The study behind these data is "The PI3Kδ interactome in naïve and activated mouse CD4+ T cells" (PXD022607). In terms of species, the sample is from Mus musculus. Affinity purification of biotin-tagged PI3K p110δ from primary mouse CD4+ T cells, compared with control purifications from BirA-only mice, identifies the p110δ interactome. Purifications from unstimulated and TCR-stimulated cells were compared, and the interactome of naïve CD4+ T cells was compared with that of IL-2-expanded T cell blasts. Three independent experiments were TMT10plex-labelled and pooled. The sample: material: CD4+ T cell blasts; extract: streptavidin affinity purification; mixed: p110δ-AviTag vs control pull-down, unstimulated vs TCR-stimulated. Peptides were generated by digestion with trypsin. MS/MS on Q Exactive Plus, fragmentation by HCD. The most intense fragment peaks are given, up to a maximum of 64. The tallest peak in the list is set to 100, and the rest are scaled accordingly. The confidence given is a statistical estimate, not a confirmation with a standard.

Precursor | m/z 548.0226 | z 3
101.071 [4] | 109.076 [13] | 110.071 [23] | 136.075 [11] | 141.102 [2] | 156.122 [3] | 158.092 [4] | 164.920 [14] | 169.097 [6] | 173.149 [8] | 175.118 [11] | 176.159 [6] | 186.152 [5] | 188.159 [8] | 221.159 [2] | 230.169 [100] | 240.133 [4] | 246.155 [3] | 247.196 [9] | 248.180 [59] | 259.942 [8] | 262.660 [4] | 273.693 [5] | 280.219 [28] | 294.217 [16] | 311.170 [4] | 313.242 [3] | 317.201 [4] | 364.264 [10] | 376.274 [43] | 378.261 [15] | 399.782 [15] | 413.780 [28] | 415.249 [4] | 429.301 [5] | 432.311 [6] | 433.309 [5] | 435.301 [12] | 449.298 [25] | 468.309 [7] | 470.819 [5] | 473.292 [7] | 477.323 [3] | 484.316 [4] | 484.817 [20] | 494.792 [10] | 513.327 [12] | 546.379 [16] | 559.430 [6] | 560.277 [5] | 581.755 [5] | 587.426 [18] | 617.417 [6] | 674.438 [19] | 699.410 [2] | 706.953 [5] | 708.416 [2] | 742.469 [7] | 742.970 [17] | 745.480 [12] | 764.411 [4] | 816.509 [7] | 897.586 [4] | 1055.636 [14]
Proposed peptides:
1) (tmt)-K(tmt)PAAAAGAK(ac)K(tmt)	good
Chemical formula: C66[13C]12H135N16[15N]3O18 | Precursor error: -5.3 ppm | Explained intensity: 50% | Stretches of unproven order: P2-A3
Marked peaks: 376.27 y1 | 546.38 y2 | 273.69 y2^2+ | 617.42 y3 | 674.44 y4 | 745.48 y5 | 816.51 y6 | 1055.64 y9 | 587.43 b1 | 294.22 b1^2+ | 378.26 b3^2+ | 413.78 b4^2+ | 897.59 b5 | 449.30 b5^2+ | 484.82 b6^2+ | 513.33 b7^2+ | 559.43 a1 | 240.13 internal PAA | 311.17 internal PAAA | 230.17 cleaved tag